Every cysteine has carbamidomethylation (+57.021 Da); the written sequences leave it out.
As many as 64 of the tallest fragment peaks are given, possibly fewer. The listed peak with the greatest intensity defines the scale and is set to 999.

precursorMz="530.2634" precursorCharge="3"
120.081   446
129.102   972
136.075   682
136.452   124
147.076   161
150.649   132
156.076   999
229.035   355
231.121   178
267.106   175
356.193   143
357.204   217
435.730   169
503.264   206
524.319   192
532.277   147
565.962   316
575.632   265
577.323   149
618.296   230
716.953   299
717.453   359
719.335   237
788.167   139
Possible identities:
#1 KKHEAFETDFTVH (prob. 99%)
Modifications: none | Intensity explained: 46% | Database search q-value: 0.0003 | Organism: Homo sapiens | Neutral mass: 1587.768 Da | Residues the ladder does not order: H3-E7, T8-D9, T11-V12
Labelled peaks: 120.081: immonium F, 129.102: b2++, 156.076: y1, 267.106: int HE, 356.193: y3, 435.730: b7++, 503.264: y4, 719.335: y6

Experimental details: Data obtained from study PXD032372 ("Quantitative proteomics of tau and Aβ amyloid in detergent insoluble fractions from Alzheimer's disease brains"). Material from Homo sapiens was analysed. Experimental condition: material: frontal cortex; clinical group: Alzheimer's disease. The digestion used Lys-N. These are HCD spectra acquired on Orbitrap Eclipse.